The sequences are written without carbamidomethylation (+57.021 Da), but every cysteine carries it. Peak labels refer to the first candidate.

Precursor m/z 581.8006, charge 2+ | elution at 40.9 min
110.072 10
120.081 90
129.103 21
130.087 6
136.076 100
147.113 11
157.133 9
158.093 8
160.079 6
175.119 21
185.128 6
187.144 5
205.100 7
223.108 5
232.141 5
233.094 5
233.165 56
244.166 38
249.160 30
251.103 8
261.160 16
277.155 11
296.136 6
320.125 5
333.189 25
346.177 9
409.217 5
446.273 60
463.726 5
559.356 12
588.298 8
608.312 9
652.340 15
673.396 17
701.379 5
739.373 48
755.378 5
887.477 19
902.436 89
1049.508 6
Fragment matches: {"175.119": "y1 +R", "652.340": "y5", "739.373": "y6 +S", "902.436": "y7 +Y", "1049.508": "y8 +F", "261.160": "b2 +LF", "158.093": "y1-NH3", "233.165": "a2", "223.108": "int. YS-CO", "233.094": "int. YS-H2O", "251.103": "int. YS", "120.081": "imm F", "136.076": "imm Y"}
Peptide call: LFYSSYVQR
Assignment confidence: very strong
Modifications: none | Formula: C55H79N13O15 | Intensity explained: 57% | Backbone bonds with an ion: 5 of 8 | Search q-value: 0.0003 | Neutral mass: 1161.587 Da | Stretches of unproven order: S5-Q8
Apparently also in the isolation window: IASHAQFNGM(ox)NLLTGR/3 at m/z 582.63, with b2 185.128, y2 232.141, y3 333.189, b4 409.217, y4 446.273, y5 559.356, b6 608.312, y6 673.396, b7 755.378

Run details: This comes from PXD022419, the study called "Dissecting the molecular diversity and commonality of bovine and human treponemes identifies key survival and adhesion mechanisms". Proteins were subjected to digestion with trypsin. Note that the instrument was Q Exactive.